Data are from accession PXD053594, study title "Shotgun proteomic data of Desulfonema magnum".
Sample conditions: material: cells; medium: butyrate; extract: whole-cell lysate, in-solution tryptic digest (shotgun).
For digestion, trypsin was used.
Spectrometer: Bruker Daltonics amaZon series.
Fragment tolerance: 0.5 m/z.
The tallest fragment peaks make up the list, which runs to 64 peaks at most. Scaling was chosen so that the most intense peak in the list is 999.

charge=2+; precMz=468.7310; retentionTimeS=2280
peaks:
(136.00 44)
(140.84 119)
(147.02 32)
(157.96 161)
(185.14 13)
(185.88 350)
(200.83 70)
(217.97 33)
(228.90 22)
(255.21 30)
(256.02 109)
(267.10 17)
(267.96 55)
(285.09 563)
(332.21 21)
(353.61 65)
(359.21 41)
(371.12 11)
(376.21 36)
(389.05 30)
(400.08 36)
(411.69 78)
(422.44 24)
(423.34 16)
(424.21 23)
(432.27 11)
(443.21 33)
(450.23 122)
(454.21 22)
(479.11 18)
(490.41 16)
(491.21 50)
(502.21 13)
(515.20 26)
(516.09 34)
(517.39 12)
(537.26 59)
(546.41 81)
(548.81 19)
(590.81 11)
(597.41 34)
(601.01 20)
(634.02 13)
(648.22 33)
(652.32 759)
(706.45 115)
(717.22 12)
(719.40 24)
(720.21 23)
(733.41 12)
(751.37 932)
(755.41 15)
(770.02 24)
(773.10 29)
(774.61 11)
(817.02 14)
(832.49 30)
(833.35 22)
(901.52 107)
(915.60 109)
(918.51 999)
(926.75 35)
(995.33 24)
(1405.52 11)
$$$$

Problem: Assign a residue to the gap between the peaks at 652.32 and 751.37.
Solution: The match is valine (V): gap 99.05, residue mass 99.07.

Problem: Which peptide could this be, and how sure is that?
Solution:
  NAVDDGFAK (confidence 99%)

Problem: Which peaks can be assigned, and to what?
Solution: {"147.02": "y1", "157.96": "a2", "185.88": "b2", "217.97": "y2", "267.10": "b3-H2O", "267.96": "b3-NH3", "285.09": "b3", "376.21": "y7^2+", "400.08": "b4", "411.69": "y8^2+", "515.20": "b5", "537.26": "y5", "652.32": "y6", "719.40": "b7", "751.37": "y7"}